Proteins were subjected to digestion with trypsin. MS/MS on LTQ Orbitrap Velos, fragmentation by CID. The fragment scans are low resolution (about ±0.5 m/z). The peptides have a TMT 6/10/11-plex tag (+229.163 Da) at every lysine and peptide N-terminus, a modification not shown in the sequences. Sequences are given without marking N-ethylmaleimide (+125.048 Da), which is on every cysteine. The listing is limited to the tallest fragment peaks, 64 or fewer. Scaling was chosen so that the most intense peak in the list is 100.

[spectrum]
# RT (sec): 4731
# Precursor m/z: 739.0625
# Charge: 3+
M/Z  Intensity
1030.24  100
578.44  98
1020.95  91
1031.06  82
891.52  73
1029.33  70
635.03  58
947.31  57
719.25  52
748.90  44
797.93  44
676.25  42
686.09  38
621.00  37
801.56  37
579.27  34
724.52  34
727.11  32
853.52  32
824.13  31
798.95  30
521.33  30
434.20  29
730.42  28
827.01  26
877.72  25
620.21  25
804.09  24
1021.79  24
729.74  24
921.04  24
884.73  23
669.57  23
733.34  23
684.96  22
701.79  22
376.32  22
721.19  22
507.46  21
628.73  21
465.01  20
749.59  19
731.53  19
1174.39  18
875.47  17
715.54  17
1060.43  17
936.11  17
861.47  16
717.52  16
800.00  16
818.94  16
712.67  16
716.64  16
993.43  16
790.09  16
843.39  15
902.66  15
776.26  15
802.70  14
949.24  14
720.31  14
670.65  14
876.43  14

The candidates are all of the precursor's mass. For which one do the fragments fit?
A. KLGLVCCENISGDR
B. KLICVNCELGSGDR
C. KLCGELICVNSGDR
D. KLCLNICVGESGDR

Answer: D
b and y ions matched in the spectrum: 5 for A, 7 for B, 6 for C and 15 for D.

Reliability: very strong
Explained peaks:
  434.20 y4+
  521.33 b4++
  578.44 b5++
  620.21 y6+
  635.03 b6++
  719.25 y7+
  720.31 y7+ isotope
  733.34 p-H2O+++
  748.90 b7++
  827.01 b9++
  891.52 b10++
  947.31 y8+
  1020.95 b13++
  1060.43 y9+
  1174.39 y10+